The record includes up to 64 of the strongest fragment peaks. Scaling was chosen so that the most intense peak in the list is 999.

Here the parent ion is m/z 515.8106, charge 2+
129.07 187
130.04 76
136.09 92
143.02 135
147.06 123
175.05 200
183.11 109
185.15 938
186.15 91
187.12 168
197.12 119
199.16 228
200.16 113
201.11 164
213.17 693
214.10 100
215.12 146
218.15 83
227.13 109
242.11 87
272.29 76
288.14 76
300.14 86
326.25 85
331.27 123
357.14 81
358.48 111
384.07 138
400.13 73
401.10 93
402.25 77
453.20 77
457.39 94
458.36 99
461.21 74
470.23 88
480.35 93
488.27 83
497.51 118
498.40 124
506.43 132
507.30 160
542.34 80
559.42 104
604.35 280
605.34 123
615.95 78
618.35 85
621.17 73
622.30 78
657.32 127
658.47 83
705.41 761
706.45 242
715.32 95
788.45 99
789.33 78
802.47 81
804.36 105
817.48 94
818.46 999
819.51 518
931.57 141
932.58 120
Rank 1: VLITSGELAK (99%)
Molecular formula: C46H83N11O15
Calculated monoisotopic mass: 1029.6070 Da
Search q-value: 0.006
Order taken from the database: S5-E7
Ion assignments: 818.46 -> y8; 185.15 -> a2; 705.41 -> y7; 213.17 -> b2; 819.51 -> y8 13C; 604.35 -> y6; 706.45 -> y7 13C; 201.11 -> y2-17; 931.57 -> y9; 331.27 -> y3; 605.34 -> y6 13C; 147.06 -> y1; 326.25 -> b3; 218.15 -> y2

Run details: Protease used: trypsin. Acquisition details: instrument Orbitrap Fusion, fragmentation HCD. MS2 resolution: low (0.5 m/z tolerance).